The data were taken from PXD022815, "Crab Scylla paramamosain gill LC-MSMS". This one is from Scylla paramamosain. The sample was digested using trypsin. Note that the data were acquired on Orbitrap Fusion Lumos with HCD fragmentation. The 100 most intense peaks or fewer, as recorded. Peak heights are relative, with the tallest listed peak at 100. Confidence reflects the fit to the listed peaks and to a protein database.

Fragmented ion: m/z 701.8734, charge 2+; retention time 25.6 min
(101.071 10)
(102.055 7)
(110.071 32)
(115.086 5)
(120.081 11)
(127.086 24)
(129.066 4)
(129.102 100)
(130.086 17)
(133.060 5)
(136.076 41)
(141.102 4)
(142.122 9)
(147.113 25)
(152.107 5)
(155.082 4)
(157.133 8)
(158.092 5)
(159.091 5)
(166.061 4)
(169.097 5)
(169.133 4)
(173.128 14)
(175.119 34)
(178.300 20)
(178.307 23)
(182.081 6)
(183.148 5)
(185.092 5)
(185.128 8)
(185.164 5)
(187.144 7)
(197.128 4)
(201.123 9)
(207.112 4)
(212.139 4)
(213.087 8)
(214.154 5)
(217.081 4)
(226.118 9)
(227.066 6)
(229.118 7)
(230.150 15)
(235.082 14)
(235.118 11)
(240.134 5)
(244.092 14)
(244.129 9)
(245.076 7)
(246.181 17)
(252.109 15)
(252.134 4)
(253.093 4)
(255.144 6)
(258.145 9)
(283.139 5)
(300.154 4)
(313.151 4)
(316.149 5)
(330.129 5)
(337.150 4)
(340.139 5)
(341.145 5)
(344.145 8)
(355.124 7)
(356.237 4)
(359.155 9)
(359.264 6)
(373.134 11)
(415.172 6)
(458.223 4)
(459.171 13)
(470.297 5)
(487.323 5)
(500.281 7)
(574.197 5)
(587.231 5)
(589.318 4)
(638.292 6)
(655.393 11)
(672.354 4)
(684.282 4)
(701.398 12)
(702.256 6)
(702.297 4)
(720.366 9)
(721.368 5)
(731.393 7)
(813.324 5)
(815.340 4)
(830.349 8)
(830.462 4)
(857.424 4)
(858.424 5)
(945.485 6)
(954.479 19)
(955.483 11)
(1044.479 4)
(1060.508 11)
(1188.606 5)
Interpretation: LTKDDVEDQIVK
Match confidence: probable, 90%
Could also be: -
Error: -2.0 ppm
Bonds covered: 9 of 11
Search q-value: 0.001
Neutral mass: 1401.732 Da
Order not fixed by the main ion series: L1-T2, E7-D8
Ion assignments:
- immonium Q, 101.071
- immonium E, 102.055
- y1-H2O, 129.102
- y1-NH3, 130.086
- y1, 147.113
- a2, 187.144
- b2-H2O, 197.128
- y2, 246.181
- y3, 359.264
- y4-NH3, 470.297
- y4, 487.323
- b6, 672.354
- y6, 731.393
- y7, 830.462
- y8, 945.485
- b9, 1044.479
- y9, 1060.508
- y10, 1188.606